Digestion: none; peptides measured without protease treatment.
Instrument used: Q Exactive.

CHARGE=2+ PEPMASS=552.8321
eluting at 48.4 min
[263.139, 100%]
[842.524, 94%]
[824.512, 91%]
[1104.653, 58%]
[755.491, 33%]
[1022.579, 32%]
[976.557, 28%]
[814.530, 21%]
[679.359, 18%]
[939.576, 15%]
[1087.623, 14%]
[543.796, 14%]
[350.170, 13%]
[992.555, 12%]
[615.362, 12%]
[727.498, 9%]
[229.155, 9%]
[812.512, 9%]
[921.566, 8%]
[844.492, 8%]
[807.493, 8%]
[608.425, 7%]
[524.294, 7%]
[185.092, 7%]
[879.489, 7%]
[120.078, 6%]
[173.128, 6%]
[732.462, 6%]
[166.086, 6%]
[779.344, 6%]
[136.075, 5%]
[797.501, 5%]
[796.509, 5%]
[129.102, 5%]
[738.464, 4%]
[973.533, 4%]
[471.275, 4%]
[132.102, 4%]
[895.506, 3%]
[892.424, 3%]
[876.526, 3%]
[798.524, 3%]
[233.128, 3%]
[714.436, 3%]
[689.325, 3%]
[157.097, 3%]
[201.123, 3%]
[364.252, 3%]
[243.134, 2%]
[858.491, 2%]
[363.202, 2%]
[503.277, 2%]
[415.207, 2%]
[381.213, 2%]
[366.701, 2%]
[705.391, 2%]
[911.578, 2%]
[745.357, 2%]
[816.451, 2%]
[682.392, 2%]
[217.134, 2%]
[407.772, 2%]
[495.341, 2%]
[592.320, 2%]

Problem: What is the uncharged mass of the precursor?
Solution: 1103.650 Da, which is the difference m/z − 1.00728 multiplied by 2.

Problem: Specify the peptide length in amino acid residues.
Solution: Residues: 9.

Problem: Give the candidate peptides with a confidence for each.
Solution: KPRILFSPF (99%)

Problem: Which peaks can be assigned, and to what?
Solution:
263.139,y2+
842.524,b7+
824.512,b7-H2O+
1104.653,precursor+
755.491,b6+
976.557,y8+
814.530,a7+
939.576,b8+
350.170,y3+
727.498,a6+
921.566,b8-H2O+
608.425,b5+
185.092,int SP
166.086,y1+
738.464,b6-NH3+
157.097,int SP-CO
705.391,y6-H2O+
911.578,a8+
495.341,b4+

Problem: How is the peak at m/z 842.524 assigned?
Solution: m/z 842.524 is b7+: the first 7 residues (KPRILFS), charge 1+.